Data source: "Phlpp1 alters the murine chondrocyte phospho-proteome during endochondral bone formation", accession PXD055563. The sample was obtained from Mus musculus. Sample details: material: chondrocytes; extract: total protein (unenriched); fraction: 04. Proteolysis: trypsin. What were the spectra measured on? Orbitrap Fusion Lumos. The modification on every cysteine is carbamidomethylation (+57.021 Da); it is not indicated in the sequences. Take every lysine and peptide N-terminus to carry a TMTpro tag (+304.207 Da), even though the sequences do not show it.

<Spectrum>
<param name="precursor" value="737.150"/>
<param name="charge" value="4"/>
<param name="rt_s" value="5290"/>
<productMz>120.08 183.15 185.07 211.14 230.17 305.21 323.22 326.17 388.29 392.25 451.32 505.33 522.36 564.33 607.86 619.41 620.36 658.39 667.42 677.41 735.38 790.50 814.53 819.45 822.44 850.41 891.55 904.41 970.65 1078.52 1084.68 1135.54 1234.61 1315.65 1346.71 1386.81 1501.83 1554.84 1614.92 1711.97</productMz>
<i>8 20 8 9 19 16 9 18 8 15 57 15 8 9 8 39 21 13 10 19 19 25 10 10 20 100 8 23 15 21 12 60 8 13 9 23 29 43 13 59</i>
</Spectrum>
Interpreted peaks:
m/z 451.32: y1 +K
m/z 970.65: y3 +SK
m/z 607.86: y5(2+) +ED
m/z 658.39: y6(2+) +T
m/z 1386.81: y7 +A
m/z 1501.83: y8 +D
m/z 1614.92: y9 +L
m/z 1711.97: y10 +P
m/z 392.25: b1 +S
m/z 505.33: b2 +L
m/z 620.36: b3 +D
m/z 735.38: b4 +D
m/z 850.41: b5 +D
m/z 1078.52: b7 +LD
m/z 1135.54: b8 +G
m/z 1234.61: b9 +V
m/z 183.15: internal-PL-CO
m/z 211.14: internal-PL
m/z 326.17: internal-PLD
m/z 305.21: intact tag
What it could be: {"SLDDDLDGVPLDATEDSKK": "99%"}
Modifications: only the fixed ones
Monoisotopic mass: 2944.5699 Da
Backbone bonds with an ion: 15 of 18
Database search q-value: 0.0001
Observed mass: 2944.571 Da
Further peaks fit a co-eluting peptide: ATSLLTQSGLASSAPAK, 3+, precursor 737.77. Ions: y2 522.36, b3 564.33, y3 619.41, b4 677.41, b5 790.50, b6 891.55